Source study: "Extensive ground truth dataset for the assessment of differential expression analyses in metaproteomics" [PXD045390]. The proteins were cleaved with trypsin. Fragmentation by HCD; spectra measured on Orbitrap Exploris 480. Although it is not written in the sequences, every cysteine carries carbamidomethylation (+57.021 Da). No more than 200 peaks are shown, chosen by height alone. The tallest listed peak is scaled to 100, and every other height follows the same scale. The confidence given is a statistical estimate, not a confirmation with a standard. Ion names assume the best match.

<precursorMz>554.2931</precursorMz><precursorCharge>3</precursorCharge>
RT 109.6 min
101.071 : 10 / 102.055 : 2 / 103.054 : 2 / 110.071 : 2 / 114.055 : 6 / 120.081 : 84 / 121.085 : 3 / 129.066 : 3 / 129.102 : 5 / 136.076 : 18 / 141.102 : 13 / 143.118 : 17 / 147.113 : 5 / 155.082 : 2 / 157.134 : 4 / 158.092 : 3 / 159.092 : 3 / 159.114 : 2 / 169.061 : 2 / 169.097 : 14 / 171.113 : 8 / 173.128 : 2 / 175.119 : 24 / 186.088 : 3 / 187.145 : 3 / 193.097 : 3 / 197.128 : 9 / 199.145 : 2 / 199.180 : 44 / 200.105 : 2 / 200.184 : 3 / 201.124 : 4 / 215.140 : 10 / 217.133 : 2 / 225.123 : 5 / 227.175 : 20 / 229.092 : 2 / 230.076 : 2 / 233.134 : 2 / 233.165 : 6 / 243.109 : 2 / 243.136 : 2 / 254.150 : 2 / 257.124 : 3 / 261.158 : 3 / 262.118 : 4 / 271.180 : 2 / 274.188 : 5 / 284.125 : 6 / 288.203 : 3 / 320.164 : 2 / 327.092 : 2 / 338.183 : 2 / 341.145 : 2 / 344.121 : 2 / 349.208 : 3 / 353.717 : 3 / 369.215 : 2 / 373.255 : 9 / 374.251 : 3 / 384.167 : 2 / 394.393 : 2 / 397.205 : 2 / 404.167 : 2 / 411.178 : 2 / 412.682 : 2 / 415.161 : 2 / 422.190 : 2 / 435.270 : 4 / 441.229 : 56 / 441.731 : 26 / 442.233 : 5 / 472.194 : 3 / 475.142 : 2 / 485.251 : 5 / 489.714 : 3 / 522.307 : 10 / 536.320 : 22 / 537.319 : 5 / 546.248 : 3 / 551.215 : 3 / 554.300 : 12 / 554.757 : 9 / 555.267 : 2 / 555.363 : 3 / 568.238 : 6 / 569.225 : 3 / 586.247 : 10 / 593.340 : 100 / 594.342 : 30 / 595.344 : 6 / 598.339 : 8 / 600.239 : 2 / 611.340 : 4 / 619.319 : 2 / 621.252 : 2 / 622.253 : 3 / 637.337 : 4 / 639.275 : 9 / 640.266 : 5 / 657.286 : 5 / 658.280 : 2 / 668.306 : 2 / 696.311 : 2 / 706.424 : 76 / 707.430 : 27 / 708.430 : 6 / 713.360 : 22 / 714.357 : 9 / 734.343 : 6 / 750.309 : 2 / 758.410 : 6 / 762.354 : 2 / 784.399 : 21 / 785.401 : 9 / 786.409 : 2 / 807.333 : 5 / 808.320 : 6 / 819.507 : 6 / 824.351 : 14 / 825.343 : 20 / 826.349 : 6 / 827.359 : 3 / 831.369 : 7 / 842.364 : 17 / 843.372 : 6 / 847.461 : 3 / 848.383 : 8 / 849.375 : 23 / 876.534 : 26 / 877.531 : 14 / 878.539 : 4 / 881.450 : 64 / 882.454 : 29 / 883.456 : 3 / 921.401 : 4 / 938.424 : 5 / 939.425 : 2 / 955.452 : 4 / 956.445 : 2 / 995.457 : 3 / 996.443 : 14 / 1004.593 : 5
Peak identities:
ion	m/z
imm. Q	101.071
a(1)	102.055
imm. Y	136.076
y(1)-NH3	158.092
y(1)	175.119
a(2)	215.140
b(2)-H2O	225.123
b(2)	243.136
internal-AQG	257.124
y(2)	274.188
internal-DNN	344.121
y(6)^2	353.717
y(3)	373.255
internal-DNNA	415.161
y(4)	536.320
y(4) iso1	537.319
b(5)-H2O	568.238
b(5)-NH3	569.225
b(5)	586.247
y(5)	593.340
y(5) iso1	594.342
y(5) iso2	595.344
b(6)-H2O	639.275
b(6)-NH3	640.266
b(6)	657.286
y(6)	706.424
y(6) iso1	707.430
y(6) iso2	708.430
y(7)	819.507
b(8)-H2O	824.351
b(8)-NH3	825.343
b(8)-NH3 iso1	826.349
b(8)-NH3 iso2	827.359
b(8)	842.364
b(8) iso1	843.372
y(8)	876.534
y(8) iso1	877.531
y(8) iso2	878.539
b(9)-NH3	938.424
b(9)-NH3 iso1	939.425
b(9)	955.452
y(9)	1004.593
Leading candidate: ELDNNAQGILGYVVR (near certain)
Elemental formula: C72H117N21O24; Calculated monoisotopic mass: 1659.8580 Da; Precursor mass error: -0.3 ppm; Bonds covered: 11 of 14; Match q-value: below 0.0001; Neutral mass: 1659.857 Da; Residues whose order the peaks leave open: E1-L2, D3-N5
Likely interfering peptide: LLPADLFYR/2 at m/z 554.31, with b(2) 227.175, y(2) 338.183, y(3) 485.251, y(4) 598.339, y(5) 713.360, y(6) 784.399, y(7) 881.450